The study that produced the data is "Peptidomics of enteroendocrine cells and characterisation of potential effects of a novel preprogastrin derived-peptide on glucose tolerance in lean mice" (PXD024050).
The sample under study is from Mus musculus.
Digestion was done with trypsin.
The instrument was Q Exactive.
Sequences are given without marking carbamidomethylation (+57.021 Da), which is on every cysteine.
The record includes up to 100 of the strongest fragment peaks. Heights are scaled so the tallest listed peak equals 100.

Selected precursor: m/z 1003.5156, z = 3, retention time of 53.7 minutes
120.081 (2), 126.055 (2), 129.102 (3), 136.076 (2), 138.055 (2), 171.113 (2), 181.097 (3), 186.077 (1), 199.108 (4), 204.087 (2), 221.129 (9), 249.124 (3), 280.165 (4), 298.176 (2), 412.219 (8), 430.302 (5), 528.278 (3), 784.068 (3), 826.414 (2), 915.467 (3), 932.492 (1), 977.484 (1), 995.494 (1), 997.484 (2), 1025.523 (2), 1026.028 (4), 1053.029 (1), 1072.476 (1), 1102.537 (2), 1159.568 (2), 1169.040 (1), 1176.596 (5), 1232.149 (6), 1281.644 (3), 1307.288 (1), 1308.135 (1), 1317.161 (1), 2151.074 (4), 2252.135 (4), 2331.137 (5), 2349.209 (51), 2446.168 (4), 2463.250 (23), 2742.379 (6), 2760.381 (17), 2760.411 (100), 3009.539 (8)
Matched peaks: 120.081 immonium F; 129.102 y1-H2O; 171.113 int IG; 181.097 int PT-H2O; 199.108 int PT; 221.129 a2; 249.124 b2; 280.165 int PTV-H2O; 298.176 int PTV; 412.219 int PTVN; 430.302 y4; 528.278 b5-H2O; 826.414 y16(2+); 932.492 y18(2+); 1025.523 y20(2+); 1026.028 y20(2+) 13C; 1232.149 y24(2+); 1281.644 y25(2+); 2151.074 y21; 2252.135 y22; 2349.209 y23; 2446.168 b24-H2O; 2463.250 y24; 2742.379 y27-H2O; 2760.411 y27
Likeliest peptide: TFPTVNPTTGEVIGHVAEGDRADVDLAVK, probability 0.90
Modifications: none | Formula: C131H210N36O45 | Mass error: -0.0 ppm | Matched intensity: 80% | Organism: Mus musculus | Measured neutral mass: 3007.525 Da